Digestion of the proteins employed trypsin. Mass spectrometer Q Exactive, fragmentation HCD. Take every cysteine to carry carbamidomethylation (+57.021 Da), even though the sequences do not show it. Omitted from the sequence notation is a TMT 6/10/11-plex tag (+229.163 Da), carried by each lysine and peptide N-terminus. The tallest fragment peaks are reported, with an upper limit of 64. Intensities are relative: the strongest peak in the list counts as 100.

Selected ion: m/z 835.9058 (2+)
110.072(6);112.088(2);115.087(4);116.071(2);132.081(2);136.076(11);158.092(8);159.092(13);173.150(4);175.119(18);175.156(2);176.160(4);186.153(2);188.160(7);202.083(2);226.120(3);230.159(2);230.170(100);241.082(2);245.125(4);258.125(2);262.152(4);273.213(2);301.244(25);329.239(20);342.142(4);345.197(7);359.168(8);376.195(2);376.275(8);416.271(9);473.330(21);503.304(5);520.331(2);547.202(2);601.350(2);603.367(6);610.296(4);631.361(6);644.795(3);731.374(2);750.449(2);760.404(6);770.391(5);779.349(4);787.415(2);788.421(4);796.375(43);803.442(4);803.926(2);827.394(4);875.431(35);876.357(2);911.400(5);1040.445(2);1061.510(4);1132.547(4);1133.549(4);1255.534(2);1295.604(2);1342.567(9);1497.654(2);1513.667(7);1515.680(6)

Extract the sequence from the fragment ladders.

Precursor m/z 835.9058, charge 2+, neutral mass 1669.797 Da.

The y ions, taken from the C-terminus, build up from water plus a proton (19.018):
y1 175.119: +156.101 = R
y2 262.152: +87.033 = S
y3 376.195: +114.043 = N
y5 610.296: +234.101 = a mass that would fit A + Y, or F + S, or H + P
y6 796.375: +186.079 = W
y7 911.400: +115.025 = D
y8 1040.445: +129.045 = E
y10 1255.534: +215.089 = a mass that would fit N + T, or Q + S
y11 1342.567: +87.033 = S
End of the y ladder to MH+: 328.24 = V with the terminal +229.16

b ladder, read from the N-terminal end, beginning with a proton (1.007):
b1 329.239: +328.232 = V with the terminal +229.16
b2 416.271: +87.032 = S
b3 503.304: +87.033 = S
b4 631.361: +128.057 = Q
b5 760.404: +129.043 = E
b6 875.431: +115.027 = D
b7 1061.510: +186.079 = W
b8 1132.547: +71.037 = A
b9 1295.604: +163.057 = Y
MH+ less water exceeds the last b ion by 357.19, corresponding to a stretch that the mass alone does not identify

Match: VSSQEDWAYNSR, calculated mass 1669.790 Da.

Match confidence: secure
Explained peaks: 175.12 [y1] | 262.15 [y2] | 376.20 [y3] | 610.30 [y5] | 796.38 [y6] | 911.40 [y7] | 1040.45 [y8] | 1255.53 [y10] | 1342.57 [y11] | 329.24 [b1] | 416.27 [b2] | 503.30 [b3] | 631.36 [b4] | 760.40 [b5] | 875.43 [b6] | 1061.51 [b7] | 1132.55 [b8] | 1295.60 [b9] | 158.09 [y1-NH3] | 245.13 [y2-NH3] | 359.17 [y3-NH3] | 779.35 [y6-NH3] | 301.24 [a1] | 603.37 [a4] | 827.39 [precursor-NH3²⁺] | 202.08 [int NS] | 258.13 [int WA] | 112.09 [immonium R-NH3] | 136.08 [immonium Y] | 159.09 [immonium W] | 230.17 [intact tag] | 1133.55 [b8 13C]